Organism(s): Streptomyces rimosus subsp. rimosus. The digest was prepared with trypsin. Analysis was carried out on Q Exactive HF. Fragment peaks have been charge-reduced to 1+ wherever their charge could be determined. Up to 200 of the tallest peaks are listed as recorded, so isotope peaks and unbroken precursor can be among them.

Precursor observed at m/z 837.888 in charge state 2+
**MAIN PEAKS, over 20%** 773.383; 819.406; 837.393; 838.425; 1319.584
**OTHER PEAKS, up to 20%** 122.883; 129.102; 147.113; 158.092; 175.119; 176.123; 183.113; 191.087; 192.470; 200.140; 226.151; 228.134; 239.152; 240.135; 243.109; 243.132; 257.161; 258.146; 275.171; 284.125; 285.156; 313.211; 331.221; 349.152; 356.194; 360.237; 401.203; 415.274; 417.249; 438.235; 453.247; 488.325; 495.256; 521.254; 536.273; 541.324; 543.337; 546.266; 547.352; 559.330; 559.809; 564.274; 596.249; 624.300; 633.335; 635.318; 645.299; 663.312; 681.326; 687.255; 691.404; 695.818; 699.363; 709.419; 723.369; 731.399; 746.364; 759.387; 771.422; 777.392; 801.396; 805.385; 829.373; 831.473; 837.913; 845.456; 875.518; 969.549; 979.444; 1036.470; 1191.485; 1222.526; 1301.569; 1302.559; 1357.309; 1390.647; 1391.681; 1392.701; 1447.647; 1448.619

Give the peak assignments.
129.10 -> y1-H2O; 147.11 -> y1; 200.14 -> a2; 228.13 -> b2; 257.16 -> a3; 284.13 -> internal-PGE; 285.16 -> b3; 356.19 -> b4; 360.24 -> y3; 453.25 -> b5; 633.34 -> y6; 695.82 -> y15²⁺; 805.39 -> y8; 829.37 -> p-NH3²⁺; 979.44 -> y10; 1036.47 -> y11; 1222.53 -> y13; 1301.57 -> y14-H2O; 1319.58 -> y14; 1390.65 -> y15; 1447.65 -> y16

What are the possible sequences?
NLGAPGEGSSGDGTDGRK (secure)